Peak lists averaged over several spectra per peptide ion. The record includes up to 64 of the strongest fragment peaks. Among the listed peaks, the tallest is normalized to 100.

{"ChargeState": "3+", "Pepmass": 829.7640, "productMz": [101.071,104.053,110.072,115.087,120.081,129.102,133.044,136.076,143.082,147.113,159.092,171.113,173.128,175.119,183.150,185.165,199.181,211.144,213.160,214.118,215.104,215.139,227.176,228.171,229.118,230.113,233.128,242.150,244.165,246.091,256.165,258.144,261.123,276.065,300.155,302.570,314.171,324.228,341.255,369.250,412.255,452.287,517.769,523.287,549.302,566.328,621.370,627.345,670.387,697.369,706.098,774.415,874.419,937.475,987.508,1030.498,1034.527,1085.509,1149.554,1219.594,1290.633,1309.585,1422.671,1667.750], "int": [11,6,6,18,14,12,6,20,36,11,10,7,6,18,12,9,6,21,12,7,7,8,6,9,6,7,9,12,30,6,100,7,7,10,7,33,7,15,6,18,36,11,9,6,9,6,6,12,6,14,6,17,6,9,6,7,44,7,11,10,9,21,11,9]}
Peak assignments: 147.113 is y1 +K; 244.165 is y2 +P; 412.255 is y4 +PA; 627.345 is y6 +SQ; 774.415 is y7 +F; 937.475 is y8 +Y; 1034.527 is y9 +P; 517.769 is y9++; 1149.554 is y10 +D; 1309.585 is y11 +C(cam); 1422.671 is y12 +L; 1667.750 is y14 +NM; 143.082 is b1 +(carb)-V; 256.165 is b2 +I; 369.250 is b3 +L; 129.102 is y1-H2O; 523.287 is y5-NH3; 115.087 is a1; 228.171 is a2; 341.255 is a3; 183.150 is int(LP-CO); 199.181 is int(IL-CO); 211.144 is int(LP); 227.176 is int(IL); 233.128 is int(PY-CO); 242.150 is int(LQ); 246.091 is int(NM); 261.123 is int(PY); 276.065 is int(C(cam)D); 324.228 is int(ILP); 452.287 is int(PLLQ); 566.328 is int(PLLQN); 697.369 is int(PLLQNM); 101.071 is Imm-Q; 104.053 is Imm-M; 120.081 is Imm-F; 133.044 is Imm-C(cam); 136.076 is Imm-Y
Assignment: (carb)-VILPLLQNMLC(cam)DPYFSQPAPK (very strong, 99%)
Mods: carbamylation on the N-terminus and carbamidomethylation on C11 | Monoisotopic mass: 2486.2702 Da

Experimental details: Taxonomy: Escherichia coli. Tandem mass spectra were obtained by HCD.